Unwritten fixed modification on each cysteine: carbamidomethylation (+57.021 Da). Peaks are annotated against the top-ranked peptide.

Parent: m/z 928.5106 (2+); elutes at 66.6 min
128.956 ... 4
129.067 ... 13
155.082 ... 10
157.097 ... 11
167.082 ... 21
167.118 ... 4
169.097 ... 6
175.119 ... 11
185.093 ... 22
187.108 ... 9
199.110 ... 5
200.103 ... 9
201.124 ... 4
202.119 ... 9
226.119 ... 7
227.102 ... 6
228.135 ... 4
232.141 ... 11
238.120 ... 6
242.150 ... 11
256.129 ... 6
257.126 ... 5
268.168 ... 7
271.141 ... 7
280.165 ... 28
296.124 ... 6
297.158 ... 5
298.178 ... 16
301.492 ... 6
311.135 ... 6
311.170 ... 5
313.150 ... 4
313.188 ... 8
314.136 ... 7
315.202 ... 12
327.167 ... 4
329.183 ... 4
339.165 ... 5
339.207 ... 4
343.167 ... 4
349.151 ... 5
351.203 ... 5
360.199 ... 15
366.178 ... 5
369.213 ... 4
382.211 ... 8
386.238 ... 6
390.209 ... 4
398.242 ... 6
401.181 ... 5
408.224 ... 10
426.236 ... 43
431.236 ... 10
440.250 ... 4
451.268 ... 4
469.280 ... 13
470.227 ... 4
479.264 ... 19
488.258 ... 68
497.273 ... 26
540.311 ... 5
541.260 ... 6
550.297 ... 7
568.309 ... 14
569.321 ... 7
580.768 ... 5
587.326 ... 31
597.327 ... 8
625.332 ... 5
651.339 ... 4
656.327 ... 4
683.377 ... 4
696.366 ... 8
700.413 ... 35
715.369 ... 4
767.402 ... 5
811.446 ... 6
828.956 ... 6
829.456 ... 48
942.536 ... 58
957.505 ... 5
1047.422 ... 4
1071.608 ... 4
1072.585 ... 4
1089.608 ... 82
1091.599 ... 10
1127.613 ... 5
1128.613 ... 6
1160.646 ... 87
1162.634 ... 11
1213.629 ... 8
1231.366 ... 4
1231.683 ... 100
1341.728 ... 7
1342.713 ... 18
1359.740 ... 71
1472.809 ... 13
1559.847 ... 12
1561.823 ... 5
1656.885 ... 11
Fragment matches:
y1 +R 175.119
y2 +G 232.141
y3 +Q 360.199
y4 +A 431.236
y5 +G 488.258
y6 +V 587.326
y7 +L 700.413
y8 +E 829.456
y9 +L 942.536
y10 +F 1089.608
y11 +A 1160.646
y12 +A 1231.683
y13 +Q 1359.740
y14 +L 1472.809
y15 +S 1559.847
y16(2+) +P 828.956
b2 +GA 129.067
b3 +A 200.103
b4 +P 297.158
b6 +SL 497.273
b7 +Q 625.332
b8 +A 696.366
b9 +A 767.402
y7-NH3 683.377
y8-H2O 811.446
y10-H2O 1071.608
y10-NH3 1072.585
y13-H2O 1341.728
y13-NH3 1342.713
b5-H2O 366.178
b6-H2O 479.264
a6 469.280
int VG 157.097
int PS-H2O 167.082
int AP 169.097
int PS 185.093
int SL 201.124
int VGA 228.135
int APS-H2O 238.120
int LQ 242.150
int APS 256.129
int GAQ 257.126
int QAA 271.141
int PSL-H2O 280.165
int PSL 298.178
int SLQ-H2O 311.170
int LQA 313.188
int AAPS 327.167
int SLQ 329.183
int APSL 369.213
int PSLQ 426.236
int PSLQAA 568.309
Candidate peptides:
- GAAPSLQAAFLELVGAQGR: very high, 99%
PTMs: none
Chemical formula: C82H134N24O25
Share of listed intensity explained: 78%
Backbone bonds with an ion: 17 of 18
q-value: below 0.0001
Measured neutral mass: 1855.007 Da
Residues the ladder does not order: G1-A2

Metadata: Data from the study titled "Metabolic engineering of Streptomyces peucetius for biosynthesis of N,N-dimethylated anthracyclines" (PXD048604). Organism: Streptomyces peucetius subsp. caesius. Digested with trypsin. Spectra from Q Exactive HF, fragmentation method HCD.